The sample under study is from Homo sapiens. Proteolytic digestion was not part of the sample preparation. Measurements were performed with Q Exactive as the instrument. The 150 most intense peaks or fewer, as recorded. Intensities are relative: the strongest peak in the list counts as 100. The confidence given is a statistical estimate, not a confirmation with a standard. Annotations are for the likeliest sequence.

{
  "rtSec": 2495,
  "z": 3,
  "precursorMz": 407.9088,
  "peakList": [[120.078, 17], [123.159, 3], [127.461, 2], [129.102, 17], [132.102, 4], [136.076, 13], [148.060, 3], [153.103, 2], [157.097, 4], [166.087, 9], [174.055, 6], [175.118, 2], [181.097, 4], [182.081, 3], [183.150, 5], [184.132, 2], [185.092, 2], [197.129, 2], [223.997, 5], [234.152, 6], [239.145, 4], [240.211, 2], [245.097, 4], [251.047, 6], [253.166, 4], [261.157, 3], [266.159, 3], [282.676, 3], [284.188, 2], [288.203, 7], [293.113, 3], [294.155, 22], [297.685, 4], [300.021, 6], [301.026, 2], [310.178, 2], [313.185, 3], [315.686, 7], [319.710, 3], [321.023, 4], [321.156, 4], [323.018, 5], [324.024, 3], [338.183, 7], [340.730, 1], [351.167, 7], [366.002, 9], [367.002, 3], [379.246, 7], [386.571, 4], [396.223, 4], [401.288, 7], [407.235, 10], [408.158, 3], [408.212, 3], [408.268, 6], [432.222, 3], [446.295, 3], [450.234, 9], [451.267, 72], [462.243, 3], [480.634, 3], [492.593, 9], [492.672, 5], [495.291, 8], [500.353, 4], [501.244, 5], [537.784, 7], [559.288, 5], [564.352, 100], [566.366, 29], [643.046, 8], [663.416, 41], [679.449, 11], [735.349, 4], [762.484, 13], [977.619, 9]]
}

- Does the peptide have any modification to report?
  Yes, it has oxidation on M1.

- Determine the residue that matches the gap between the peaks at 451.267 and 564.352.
  The spacing comes out at 113.085. That corresponds to leucine or isoleucine (L/I), residue mass 113.084.

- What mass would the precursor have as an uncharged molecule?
  Neutral mass: 1220.705 Da; formula: (m/z − 1.00728) × 3.

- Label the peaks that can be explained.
  182.08,y1+ +Y
338.18,y2+ +R
451.27,y3+ +L
564.35,y4+ +I
282.68,y4++
663.42,y5+ +V
762.48,y6+ +V
977.62,y8+ +SK
245.10,b2+ +M[Oxidation]P
559.29,b5+ +SKV
321.16,y2-NH3+
181.10,b2-CH4SO+
396.22,b4-CH4SO+
495.29,b5-CH4SO+
386.57,p-CH4SO+++
157.10,int(PS-CO)
185.09,int(PS)
313.19,int(PSK)
136.08,imm. Y

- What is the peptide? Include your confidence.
  M[Oxidation]PSKVVILRY
Certainty: 0.99

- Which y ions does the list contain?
  y1, y2, y3, y4, y5, y6 and y8.